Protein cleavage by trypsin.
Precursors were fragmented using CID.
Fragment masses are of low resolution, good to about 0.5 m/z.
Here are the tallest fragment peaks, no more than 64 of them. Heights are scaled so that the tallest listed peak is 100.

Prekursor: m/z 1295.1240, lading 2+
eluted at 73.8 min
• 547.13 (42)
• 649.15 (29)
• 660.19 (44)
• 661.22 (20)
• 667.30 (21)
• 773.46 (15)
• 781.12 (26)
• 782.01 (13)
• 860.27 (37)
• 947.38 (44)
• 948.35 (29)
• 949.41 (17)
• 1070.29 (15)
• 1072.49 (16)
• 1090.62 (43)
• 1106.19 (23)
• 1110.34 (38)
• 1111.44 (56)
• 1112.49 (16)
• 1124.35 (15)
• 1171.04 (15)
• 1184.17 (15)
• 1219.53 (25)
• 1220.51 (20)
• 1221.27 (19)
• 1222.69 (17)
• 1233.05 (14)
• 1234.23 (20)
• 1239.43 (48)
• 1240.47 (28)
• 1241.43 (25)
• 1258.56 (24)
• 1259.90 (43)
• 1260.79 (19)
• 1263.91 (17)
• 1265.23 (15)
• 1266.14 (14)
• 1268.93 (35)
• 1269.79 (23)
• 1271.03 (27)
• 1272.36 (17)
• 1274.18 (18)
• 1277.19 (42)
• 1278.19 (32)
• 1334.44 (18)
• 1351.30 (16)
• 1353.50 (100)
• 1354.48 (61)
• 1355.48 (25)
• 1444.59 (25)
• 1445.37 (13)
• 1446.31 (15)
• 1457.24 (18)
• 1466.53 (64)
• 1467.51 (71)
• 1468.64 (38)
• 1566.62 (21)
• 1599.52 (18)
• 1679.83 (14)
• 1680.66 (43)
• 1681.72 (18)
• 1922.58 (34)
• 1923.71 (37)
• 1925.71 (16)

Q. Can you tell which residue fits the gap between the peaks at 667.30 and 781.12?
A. The gap comes to 113.82. The residue that fits is asparagine (N), residue mass 114.04.

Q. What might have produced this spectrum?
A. [Gln->pyro-Glu]-QAQVKENENVINEYSSILEDQR
Assignment confidence: 99%
Not ruled out: none found

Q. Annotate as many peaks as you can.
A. 547.13: y4 | 649.15: b6-H2O | 660.19: y5 | 661.22: y5 isotope | 667.30: b6 | 781.12: b7 | 782.01: b7 isotope | 860.27: y7 | 947.38: y8 | 948.35: y8 isotope | 1090.62: y18(2+) | 1110.34: y9 | 1219.53: b11-NH3 | 1220.51: b11-NH3 isotope | 1239.43: y10 | 1240.47: y10 isotope | 1353.50: y11 | 1354.48: y11 isotope | 1466.53: y12 | 1467.51: y12 isotope | 1922.58: y16 | 1923.71: y16 isotope

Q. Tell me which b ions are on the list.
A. b6 and b7.